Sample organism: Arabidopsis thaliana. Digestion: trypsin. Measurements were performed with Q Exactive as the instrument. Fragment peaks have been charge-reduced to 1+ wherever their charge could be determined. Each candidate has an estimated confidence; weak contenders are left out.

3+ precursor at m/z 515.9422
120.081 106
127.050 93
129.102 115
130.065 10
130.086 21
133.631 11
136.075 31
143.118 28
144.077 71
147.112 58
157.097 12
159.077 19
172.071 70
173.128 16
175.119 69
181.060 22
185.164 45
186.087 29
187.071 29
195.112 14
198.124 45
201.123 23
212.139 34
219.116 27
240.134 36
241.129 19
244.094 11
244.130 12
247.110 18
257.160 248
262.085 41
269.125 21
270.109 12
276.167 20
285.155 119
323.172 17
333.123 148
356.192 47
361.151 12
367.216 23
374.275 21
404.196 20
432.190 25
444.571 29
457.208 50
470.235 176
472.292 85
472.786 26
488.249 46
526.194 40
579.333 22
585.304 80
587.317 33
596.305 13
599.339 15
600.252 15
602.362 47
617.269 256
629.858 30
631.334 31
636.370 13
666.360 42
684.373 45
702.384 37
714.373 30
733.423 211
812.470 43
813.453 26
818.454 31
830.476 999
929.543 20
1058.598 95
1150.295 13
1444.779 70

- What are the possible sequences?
  [Carbamidomethyl]-NIANM[Oxidation]VPPFDKVK
Confidence in the match: 0.90

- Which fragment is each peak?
  830.476 is y7 | 617.269 is b5 | 257.160 is a2 | 733.423 is y6 | 470.235 is b4 | 333.123 is internal-ANM[Oxidation] | 285.155 is b2 | 129.102 is y1-H2O | 120.081 is immonium F | 585.304 is internal-PPFDK | 144.077 is a1 | 172.071 is b1 | 147.112 is y1 | 457.208 is internal-PPFD | 356.192 is b3 | 488.249 is internal-PFDK | 684.373 is internal-PPFDKV | 812.470 is y7-H2O | 262.085 is internal-NM[Oxidation] | 587.317 is internal-PFDKV | 631.334 is y11²⁺ | 186.087 is internal-AN | 219.116 is internal-M[Oxidation]V-CO | 813.453 is y7-NH3 | 432.190 is internal-ANM[Oxidation]V | 367.216 is y6²⁺ | 130.086 is y1-NH3 | 374.275 is y3 | 929.543 is y8 | 247.110 is internal-M[Oxidation]V | 195.112 is internal-PP | 636.370 is y5 | 361.151 is internal-NM[Oxidation]V | 244.130 is internal-DK

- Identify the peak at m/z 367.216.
  Identity of m/z 367.216: y6²⁺ - the last 6 residues (PFDKVK), charge 2+.

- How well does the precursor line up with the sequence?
  The m/z should be 515.9413 in theory, so the error is +1.7 ppm.

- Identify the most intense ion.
  The signal at m/z 830.476 is annotated y7: the last 7 residues (PPFDKVK), charge 1+.